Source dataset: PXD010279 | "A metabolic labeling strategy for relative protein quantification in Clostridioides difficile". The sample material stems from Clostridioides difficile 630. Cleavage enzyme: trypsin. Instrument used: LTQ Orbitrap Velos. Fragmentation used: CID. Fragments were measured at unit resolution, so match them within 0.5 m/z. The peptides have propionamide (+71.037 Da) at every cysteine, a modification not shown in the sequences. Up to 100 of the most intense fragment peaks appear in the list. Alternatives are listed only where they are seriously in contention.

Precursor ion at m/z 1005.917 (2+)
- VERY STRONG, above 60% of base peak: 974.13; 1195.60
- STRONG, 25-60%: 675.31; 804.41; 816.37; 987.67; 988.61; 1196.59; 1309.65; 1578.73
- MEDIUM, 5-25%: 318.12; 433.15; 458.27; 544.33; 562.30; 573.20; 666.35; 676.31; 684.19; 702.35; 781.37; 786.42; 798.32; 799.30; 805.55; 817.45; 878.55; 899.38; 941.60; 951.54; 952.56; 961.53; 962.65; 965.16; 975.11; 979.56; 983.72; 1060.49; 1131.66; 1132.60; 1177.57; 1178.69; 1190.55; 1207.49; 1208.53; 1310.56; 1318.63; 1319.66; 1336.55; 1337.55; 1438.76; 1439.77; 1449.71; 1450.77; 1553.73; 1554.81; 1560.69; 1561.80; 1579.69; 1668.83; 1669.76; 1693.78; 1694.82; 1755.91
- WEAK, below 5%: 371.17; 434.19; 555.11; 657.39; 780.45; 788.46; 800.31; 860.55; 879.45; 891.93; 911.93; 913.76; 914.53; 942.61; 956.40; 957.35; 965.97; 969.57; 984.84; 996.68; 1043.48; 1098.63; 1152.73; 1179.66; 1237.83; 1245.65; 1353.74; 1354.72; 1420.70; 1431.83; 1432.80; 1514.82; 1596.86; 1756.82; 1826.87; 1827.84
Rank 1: SPASDDENPM(+15.99)FELEN(+0.98)GNK
P(correct): 95%
Modifications: oxidation on M10 and deamidation on N15; Molecular formula: C82H123N21O36S; Calculated monoisotopic mass: 2009.8160 Da; Matched intensity: 69%; Cleavages seen: 15 of 17; Source protein: (R)-2-hydroxy-4-methylpentanoate CoA-transferase (hadA, Q5U921); Measured neutral mass: 2009.819 Da; Stretches of unproven order: G16-K18
Peak assignments:
y10 1195.60
y10 isotope 1196.59
b14 1578.73
y11 1309.65
b8 816.37
y7 804.41
y6 675.31
y4 433.15
y8 951.54
y11 isotope 1310.56
b15 1693.78
b12 1336.55
y15(2+) 878.55
b15 isotope 1694.82
y10-H2O 1177.57
b14 isotope 1579.69
b13 1449.71
b11 1207.49
b8-NH3 799.30
y12 1438.76
y17(2+) 962.65
b14-H2O 1560.69
y13 1553.73
b8-H2O 798.32
b7 702.35
y5 562.30
b7-H2O 684.19
y14 1668.83
b6 573.20
b5 458.27
y15 1755.91
y3 318.12
b10 1060.49
b11 isotope 1208.53
y10-H2O isotope 1178.69
y5-H2O 544.33
b12 isotope 1337.55
y8 isotope 952.56
y13 isotope 1554.81
b8 isotope 817.45
b13 isotope 1450.77
b11-NH3 1190.55
b12-H2O 1318.63
y7-H2O 786.42
y7 isotope 805.55
y6 isotope 676.31
y14 isotope 1669.76
y12 isotope 1439.77
y9 1098.63
y15 isotope 1756.82
y6-H2O 657.39
b10-NH3 1043.48
y4 isotope 434.19
b8-NH3 isotope 800.31
y16 1826.87
a8 788.46
y16 isotope 1827.84
y12-H2O 1420.70